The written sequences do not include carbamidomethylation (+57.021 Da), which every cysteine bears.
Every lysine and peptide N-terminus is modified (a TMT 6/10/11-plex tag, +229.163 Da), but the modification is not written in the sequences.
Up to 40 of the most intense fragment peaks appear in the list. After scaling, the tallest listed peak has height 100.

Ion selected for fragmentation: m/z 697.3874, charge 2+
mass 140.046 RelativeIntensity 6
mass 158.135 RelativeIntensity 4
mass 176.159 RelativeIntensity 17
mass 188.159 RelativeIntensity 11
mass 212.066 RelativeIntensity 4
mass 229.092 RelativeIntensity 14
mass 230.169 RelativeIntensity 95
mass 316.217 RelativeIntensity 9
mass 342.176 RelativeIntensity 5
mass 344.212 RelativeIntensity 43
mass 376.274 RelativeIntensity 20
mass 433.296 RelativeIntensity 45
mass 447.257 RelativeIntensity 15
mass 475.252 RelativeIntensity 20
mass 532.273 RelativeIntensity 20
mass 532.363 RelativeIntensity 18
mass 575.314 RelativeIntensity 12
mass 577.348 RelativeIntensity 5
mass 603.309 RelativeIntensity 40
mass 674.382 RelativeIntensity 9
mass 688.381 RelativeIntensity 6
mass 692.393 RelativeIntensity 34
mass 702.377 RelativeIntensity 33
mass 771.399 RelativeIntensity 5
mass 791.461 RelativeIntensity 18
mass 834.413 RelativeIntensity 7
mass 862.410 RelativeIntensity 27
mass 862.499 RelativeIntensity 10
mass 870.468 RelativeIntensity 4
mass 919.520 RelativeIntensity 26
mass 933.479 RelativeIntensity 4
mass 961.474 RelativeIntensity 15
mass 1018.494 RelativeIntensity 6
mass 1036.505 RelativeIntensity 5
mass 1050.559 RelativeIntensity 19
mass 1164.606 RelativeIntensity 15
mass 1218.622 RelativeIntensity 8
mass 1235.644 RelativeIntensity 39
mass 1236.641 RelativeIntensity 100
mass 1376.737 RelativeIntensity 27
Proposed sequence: NMGAVCVGK, high
Mods: only the fixed ones; Chemical formula: C53[13C]8H106N14[15N]2O16S2; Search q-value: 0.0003; From protein: Class II aldolase/adducin N-terminal domain-containing protein (NEMVEDRAFT_v1g204900, A7S0I0); Position in protein: 387-395; Organism: Nematostella vectensis; Neutral mass: 1392.760 Da; Order not shown by the fragments: none
Matched peaks: {"230.169": "tag ion", "316.217": "a1", "344.212": "b1", "376.274": "y1", "433.296": "y2", "447.257": "a2", "475.252": "b2", "532.273": "b3", "532.363": "y3", "575.314": "a4", "603.309": "b4", "674.382": "y4-H2O", "688.381": "parent-H2O^2+", "692.393": "y4", "702.377": "b5", "791.461": "y5", "834.413": "a6", "862.410": "b6", "862.499": "y6", "919.520": "y7", "933.479": "a7", "961.474": "b7", "1018.494": "b8", "1050.559": "y8"}

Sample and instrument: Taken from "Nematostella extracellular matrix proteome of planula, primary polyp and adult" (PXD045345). The material is from Nematostella vectensis. Cleaved with trypsin. Recorded on Q Exactive.